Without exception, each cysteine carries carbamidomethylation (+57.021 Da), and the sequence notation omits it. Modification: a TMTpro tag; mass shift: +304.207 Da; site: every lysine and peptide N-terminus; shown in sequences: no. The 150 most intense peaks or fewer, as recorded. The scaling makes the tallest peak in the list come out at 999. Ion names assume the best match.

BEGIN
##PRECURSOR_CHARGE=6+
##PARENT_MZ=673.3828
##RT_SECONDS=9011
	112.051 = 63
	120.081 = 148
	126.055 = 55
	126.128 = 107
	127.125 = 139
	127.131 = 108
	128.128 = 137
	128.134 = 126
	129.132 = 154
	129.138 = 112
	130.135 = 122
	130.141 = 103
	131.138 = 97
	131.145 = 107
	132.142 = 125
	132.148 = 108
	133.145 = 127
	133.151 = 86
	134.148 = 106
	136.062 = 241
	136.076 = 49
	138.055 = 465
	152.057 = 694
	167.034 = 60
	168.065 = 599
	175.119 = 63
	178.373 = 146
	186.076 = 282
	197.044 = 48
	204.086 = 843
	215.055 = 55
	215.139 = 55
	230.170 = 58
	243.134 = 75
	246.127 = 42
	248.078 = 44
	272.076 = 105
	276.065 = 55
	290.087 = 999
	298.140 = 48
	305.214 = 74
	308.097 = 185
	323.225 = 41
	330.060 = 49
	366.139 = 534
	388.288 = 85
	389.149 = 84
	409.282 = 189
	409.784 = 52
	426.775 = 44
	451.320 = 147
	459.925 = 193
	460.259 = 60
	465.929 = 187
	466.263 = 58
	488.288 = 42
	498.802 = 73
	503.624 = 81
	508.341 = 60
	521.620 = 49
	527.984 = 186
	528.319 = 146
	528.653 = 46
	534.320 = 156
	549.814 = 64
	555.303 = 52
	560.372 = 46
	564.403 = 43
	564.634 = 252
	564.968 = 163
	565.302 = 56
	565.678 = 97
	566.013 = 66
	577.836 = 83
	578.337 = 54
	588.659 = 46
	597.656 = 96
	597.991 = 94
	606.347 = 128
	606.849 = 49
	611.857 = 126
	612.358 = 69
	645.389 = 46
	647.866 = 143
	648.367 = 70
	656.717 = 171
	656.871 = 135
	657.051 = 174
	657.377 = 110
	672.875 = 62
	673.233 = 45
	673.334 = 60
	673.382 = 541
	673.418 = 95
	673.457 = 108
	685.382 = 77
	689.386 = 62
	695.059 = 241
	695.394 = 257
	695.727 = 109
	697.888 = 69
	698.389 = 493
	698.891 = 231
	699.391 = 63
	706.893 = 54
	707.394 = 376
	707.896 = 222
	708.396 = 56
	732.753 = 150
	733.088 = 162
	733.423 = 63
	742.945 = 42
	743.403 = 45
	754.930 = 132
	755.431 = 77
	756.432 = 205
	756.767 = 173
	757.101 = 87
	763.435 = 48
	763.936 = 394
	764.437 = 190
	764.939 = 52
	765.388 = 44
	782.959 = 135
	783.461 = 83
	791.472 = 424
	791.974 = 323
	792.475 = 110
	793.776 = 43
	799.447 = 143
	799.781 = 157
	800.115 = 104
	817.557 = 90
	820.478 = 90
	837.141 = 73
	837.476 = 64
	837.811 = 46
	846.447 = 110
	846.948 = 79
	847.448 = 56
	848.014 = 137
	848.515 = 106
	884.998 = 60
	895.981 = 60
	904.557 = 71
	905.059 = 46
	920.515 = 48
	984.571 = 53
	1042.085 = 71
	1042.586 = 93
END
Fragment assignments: 175.119 [y(1) +R], 817.557 [y(4) +KPL], 409.282 [y(4)++], 742.945 [y(10)++], 791.472 [y(11)++ +P], 527.984 [y(11)+++], 848.014 [y(12)++ +L], 565.678 [y(12)+++], 904.557 [y(13)++ +I], 984.571 [y(14)++ +C], 656.717 [y(14)+++], 1042.085 [y(15)++ +D], 695.059 [y(15)+++], 732.753 [y(16)+++ +L], 756.432 [y(17)+++ +A], 799.447 [y(18)+++ +E], 837.141 [y(19)+++ +L], 426.775 [b(2)++ +KD], 498.802 [b(4)++ +GS], 534.320 [b(5)++ +A], 577.836 [b(6)++ +S], 606.347 [b(7)++ +G], 656.871 [b(8)++ +T], 707.394 [b(9)++ +T], 763.936 [b(10)++ +L], 820.478 [b(11)++ +L], 884.998 [b(12)++ +E], 920.515 [b(13)++ +A], 782.959 [y(11)-NH3++], 647.866 [b(8)-H2O++], 698.389 [b(9)-H2O++], 754.930 [b(10)-H2O++], 673.382 [parent^6], 389.149 [LDC internal], 645.389 [DKP internal], 305.214 [whole tag], 126.128 [tag reporter], 127.125 [tag reporter], 127.131 [tag reporter], 128.128 [tag reporter], 128.134 [tag reporter], 129.132 [tag reporter], 129.138 [tag reporter], 130.135 [tag reporter], 130.141 [tag reporter], 131.138 [tag reporter], 131.145 [tag reporter], 132.142 [tag reporter], 132.148 [tag reporter], 133.145 [tag reporter], 133.151 [tag reporter], 134.148 [tag reporter], 409.784 [y(4)++ 13C], 528.319 [y(11)+++ 13C], 528.653 [y(11)+++ 13C2], 566.013 [y(12)+++ 13C], 578.337 [b(6)++ 13C], 606.849 [b(7)++ 13C], 648.367 [b(8)-H2O++ 13C], 657.051 [y(14)+++ 13C], 657.377 [b(8)++ 13C], 695.394 [y(15)+++ 13C], 695.727 [y(15)+++ 13C2], 698.891 [b(9)-H2O++ 13C], 699.391 [b(9)-H2O++ 13C2], 707.896 [b(9)++ 13C], 708.396 [b(9)++ 13C2], 733.088 [y(16)+++ 13C], 733.423 [y(16)+++ 13C2], 755.431 [b(10)-H2O++ 13C], 756.767 [y(17)+++ 13C], 757.101 [y(17)+++ 13C2], 764.437 [b(10)++ 13C], 764.939 [b(10)++ 13C2], 783.461 [y(11)-NH3++ 13C], 791.974 [y(11)++ 13C], 792.475 [y(11)++ 13C2], 799.781 [y(18)+++ 13C], 800.115 [y(18)+++ 13C2], 837.476 [y(19)+++ 13C], 837.811 [y(19)+++ 13C2], 848.515 [y(12)++ 13C], 905.059 [y(13)++ 13C], 1042.586 [y(15)++ 13C]
Best hit: KDGSASGTTLLEALDCILPPTRPTDKPLR
Conf.: 99%
Mods: only the fixed ones; Calculated monoisotopic mass: 4034.2656 Da; Mass error: -3.1 ppm; Backbone bonds with an ion: 19 of 28; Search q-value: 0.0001

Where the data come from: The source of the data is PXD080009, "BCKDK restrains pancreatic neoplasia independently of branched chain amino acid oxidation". Taxon: Mus musculus. Recorded for this sample: material: pancreas tissue; extract: phosphopeptide enrichment (Fe-NTA). enzyme=trypsin. Acquisition: HCD on Orbitrap Fusion Lumos.